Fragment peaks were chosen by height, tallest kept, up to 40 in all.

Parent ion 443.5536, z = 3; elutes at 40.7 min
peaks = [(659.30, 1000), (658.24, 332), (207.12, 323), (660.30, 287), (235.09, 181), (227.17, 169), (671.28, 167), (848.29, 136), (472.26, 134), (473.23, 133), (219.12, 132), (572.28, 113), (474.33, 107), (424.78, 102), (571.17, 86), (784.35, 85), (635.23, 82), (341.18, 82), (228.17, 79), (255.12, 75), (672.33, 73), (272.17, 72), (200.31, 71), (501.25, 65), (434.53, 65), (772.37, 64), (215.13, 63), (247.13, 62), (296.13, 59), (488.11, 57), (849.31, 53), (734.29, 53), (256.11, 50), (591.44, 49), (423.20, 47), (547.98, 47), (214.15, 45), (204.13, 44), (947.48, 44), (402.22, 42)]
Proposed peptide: FSFVNVM(ox)FHGK (confidence 0.99)
Mods: oxidation on M7
Share of listed intensity explained: 25%
Bonds covered: 9 of 10
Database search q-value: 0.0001
Protein match: Disulfide bond formation protein D (bdbD, O32218)
Taxon: Bacillus subtilis
Order not fixed by the main ion series: G10-K11
Fragment annotation: 207.12: a2 | 235.09: b2 | 848.29: y7 | 424.78: y7++ | 635.23: y5 | 341.18: y3 | 488.11: y4 | 849.31: y7 13C | 734.29: y6 | 591.44: y10++ | 547.98: y9++ | 204.13: y2 | 947.48: y8

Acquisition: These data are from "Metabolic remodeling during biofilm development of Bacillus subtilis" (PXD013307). Organism: Bacillus subtilis subsp. subtilis NCIB 3610 = ATCC 6051 = DSM 10. Conditions of this sample: strain: NCIB 3610; material: pellicle biofilm cells; time: 32 h. The proteins underwent trypsin digestion. Fragmentation was done with HCD. Low-resolution MS/MS; allow 0.5 m/z on fragment masses.